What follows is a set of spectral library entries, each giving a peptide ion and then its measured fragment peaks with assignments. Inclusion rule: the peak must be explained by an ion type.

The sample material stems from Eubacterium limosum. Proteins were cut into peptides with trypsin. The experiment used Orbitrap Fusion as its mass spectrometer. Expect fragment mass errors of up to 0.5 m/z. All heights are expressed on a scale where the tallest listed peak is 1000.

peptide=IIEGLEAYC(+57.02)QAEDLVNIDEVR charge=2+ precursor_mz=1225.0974
	518.2:218 y4
	631.3:136 y5
	745.5:1000 y6
	746.6:180 y6 isotope
	844.5:565 y7
	957.6:155 y8
	1072.6:313 y9
	1168.9:329 y20^2+
	1177.7:239 b10
	1377.7:529 b12
	1400.8:239 y12
	1492.7:207 b13
	1560.8:352 y13
	1605.7:378 b14
	1704.8:858 b15
	1705.9:191 b15 isotope
	1723.9:234 y14
	1932.0:555 b17
	1932.9:209 b17 isotope
Confidence in the match: high

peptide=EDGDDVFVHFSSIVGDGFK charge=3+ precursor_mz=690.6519
	466.3:36 y4
	514.2:215 b5-18
	515.1:49 b5-18 isotope
	523.3:464 y5
	524.3:121 y5 isotope
	597.5:290 y11^2+
	613.3:162 b6-18
	614.3:66 b6-18 isotope
	615.8:91 b11-18^2+
	622.4:327 y6
	623.4:99 y6 isotope
	647.1:211 y12^2+
	716.0:134 b13-18^2+
	720.7:1000 y13^2+
	735.6:69 y7
	736.4:32 y7 isotope
	760.3:65 b7-18
	761.3:39 b7-18 isotope
	765.5:344 b14-18^2+
	770.1:151 y14^2+
	822.5:134 y8
	823.6:52 y8 isotope
	827.6:117 y15^2+
	859.4:65 b8-18
	913.6:151 y17^2+
	1317.6:46 b12-18
	1318.6:43 b12-18 isotope
	1430.7:47 b13-18
	1431.7:29 b13-18 isotope
Confidence in the match: high

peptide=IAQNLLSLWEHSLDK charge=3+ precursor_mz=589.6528
	185.2:49 b2
	457.9:28 y7^2+
	462.4:20 y4
	514.3:33 y8^2+
	528.5:135 y13^3+
	540.4:43 b5
	541.4:18 b5 isotope
	558.0:124 y9^2+
	614.5:251 y10^2+
	671.0:104 y11^2+
	728.2:422 y12^2+ or y6
	783.3:213 y13-18^2+ or y13-17^2+
	792.1:1000 y13^2+
	827.7:614 y14^2+
	914.5:23 y7
Confidence in the match: high